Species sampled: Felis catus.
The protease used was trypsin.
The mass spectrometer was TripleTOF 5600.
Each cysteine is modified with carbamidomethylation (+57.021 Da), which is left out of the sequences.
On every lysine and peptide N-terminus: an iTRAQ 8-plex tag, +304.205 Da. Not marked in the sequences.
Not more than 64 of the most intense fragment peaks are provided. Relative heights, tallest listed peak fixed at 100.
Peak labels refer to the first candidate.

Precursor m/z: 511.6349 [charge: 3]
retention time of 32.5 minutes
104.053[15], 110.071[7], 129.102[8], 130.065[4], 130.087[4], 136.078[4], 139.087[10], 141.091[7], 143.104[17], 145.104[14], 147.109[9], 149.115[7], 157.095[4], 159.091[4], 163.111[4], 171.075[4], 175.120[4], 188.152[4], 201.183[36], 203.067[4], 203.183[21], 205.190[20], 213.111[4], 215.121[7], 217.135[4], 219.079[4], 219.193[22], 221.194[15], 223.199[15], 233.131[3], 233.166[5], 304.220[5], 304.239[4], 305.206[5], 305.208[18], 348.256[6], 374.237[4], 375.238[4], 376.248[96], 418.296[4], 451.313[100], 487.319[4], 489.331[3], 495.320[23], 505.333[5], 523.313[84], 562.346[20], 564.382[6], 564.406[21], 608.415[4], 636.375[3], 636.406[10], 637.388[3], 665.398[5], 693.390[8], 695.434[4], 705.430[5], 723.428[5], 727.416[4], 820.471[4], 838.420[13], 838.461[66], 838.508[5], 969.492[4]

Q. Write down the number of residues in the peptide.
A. 8 residues.

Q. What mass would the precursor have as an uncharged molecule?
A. Take the m/z, subtract 1.00728, multiply what remains by 3, and you get 1531.883 Da.

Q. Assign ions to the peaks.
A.
451.313,y1
564.406,y2
695.434,y3
376.248,b1
523.313,b2
636.406,b3
723.428,b4
838.461,b5
969.492,b6
348.256,a1
495.320,a2
104.053,imm. M
305.208,whole tag

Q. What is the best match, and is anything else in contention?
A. AFLSDMIK
Certainty: 0.99

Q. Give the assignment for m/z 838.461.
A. Ion: b5. m/z: 838.461. Corresponds to the first 5 residues (AFLSD), charge 1+.

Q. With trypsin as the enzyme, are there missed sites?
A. Missed cleavages: none.

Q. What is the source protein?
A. LPS responsive beige-like anchor protein (LRBA, A0ABI7YHW0), residues 840 to 847.